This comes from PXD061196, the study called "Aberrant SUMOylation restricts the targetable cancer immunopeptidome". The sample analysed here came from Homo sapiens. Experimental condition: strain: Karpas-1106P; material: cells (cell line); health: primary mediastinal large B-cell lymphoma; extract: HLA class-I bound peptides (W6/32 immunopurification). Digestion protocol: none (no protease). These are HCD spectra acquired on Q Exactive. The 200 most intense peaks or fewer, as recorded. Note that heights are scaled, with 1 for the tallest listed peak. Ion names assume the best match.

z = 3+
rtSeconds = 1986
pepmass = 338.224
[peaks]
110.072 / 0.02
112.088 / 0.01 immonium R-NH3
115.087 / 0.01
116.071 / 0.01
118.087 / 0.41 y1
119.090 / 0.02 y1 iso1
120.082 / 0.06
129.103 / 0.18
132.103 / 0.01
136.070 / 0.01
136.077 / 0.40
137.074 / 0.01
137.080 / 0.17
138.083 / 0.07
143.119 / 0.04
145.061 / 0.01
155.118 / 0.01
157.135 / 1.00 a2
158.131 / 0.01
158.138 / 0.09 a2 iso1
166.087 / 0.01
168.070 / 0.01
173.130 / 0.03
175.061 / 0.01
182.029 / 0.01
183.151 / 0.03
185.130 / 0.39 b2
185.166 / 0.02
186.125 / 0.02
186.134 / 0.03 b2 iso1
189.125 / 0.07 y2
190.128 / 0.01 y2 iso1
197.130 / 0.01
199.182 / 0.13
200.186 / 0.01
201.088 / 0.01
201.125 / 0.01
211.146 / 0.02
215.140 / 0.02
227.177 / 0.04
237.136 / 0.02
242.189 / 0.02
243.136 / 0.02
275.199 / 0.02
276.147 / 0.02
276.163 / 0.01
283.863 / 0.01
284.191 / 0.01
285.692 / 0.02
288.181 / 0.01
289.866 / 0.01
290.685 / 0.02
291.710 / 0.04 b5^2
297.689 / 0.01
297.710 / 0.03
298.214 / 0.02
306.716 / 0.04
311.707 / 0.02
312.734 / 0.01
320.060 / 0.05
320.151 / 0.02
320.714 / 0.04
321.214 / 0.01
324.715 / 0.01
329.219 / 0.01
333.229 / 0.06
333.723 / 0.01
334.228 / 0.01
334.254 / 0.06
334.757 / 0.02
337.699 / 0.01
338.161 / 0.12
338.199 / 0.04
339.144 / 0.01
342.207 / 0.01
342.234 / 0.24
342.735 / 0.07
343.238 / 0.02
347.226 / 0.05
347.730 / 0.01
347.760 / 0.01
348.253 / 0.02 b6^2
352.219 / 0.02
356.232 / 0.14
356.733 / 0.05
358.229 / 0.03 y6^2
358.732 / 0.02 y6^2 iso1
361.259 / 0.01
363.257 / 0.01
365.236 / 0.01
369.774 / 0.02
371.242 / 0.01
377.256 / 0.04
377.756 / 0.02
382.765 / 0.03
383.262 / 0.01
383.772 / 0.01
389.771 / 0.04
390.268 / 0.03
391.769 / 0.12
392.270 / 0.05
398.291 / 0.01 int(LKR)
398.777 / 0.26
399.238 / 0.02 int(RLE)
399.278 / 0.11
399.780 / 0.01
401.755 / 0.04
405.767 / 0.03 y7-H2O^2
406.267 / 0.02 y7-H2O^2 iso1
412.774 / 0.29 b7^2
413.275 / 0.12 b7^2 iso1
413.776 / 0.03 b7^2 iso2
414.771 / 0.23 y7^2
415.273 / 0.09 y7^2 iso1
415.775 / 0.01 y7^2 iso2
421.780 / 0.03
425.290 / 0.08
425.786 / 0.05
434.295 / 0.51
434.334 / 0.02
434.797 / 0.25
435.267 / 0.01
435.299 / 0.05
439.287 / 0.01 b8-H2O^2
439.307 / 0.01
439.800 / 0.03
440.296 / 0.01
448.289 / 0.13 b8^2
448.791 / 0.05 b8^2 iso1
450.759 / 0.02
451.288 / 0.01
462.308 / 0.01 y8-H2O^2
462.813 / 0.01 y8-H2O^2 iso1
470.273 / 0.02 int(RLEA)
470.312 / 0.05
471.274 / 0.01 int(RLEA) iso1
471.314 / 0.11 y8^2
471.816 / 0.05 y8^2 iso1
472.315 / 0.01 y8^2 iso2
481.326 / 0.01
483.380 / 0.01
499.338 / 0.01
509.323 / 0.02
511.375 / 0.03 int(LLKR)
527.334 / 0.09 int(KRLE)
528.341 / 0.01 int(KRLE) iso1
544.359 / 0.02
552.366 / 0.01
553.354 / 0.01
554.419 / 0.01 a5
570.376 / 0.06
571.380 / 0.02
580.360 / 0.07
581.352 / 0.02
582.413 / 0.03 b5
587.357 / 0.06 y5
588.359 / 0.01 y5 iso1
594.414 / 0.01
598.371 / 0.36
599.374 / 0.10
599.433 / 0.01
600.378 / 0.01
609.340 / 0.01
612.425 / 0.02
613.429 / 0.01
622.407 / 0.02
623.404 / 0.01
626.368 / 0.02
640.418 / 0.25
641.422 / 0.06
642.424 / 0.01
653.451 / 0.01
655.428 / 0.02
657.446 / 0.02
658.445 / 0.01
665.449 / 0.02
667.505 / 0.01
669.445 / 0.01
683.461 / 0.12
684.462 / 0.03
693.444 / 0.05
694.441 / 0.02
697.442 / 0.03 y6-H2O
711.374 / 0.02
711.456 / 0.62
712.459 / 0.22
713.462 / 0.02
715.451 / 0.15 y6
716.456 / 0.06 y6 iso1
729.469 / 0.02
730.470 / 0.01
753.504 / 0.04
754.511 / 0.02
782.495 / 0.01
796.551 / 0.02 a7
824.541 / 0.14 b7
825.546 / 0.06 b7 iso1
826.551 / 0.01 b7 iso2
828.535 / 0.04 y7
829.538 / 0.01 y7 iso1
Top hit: ALLKRLEAV
Certainty: 99%
Monoisotopic mass: 1011.6441 Da
Intensity explained: 36%
Backbone bonds with an ion: 8 of 8
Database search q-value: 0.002
Protein's organism: Homo sapiens
Order not fixed by the main ion series: none